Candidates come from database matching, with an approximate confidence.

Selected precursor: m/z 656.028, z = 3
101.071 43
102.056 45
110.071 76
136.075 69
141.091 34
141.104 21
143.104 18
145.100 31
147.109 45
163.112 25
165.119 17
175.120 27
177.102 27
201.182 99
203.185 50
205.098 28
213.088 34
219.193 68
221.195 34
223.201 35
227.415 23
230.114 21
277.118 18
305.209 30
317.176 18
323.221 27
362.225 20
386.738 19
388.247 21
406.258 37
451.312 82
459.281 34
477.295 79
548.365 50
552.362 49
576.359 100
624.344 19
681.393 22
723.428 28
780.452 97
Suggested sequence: (+304.21)-TAVFGFETQETK(+304.21) [high, 99%]
Mods: an iTRAQ 8-plex tag on the N-terminus and an iTRAQ 8-plex tag on K12
Elemental formula: C75[13C]14H140N20[15N]2O27
Monoisotopic mass: 1965.0669 Da
Share of listed intensity explained: 43%
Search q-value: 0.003
From protein: Major vault protein (MVP, A0A452DVK6)
Precursor neutral mass: 1965.062 Da
Order taken from the database: F6-Q9
Fragment matches: 451.312 [y1] | 552.362 [y2] | 681.393 [y3] | 406.258 [b1] | 477.295 [b2] | 576.359 [b3] | 723.428 [b4] | 780.452 [b5] | 459.281 [b2-H2O] | 548.365 [a3] | 101.071 [imm(Q)] | 102.056 [imm(E)] | 305.209 [intact tag]

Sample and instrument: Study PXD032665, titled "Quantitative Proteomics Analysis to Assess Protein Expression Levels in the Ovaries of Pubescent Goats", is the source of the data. organism=Capra hircus. Sample conditions: strain: Anhui white goat; material: ovary; itraq mix: prepubertal and pubertal ovaries. Digestion: trypsin. For these measurements the instrument was Q Exactive HF.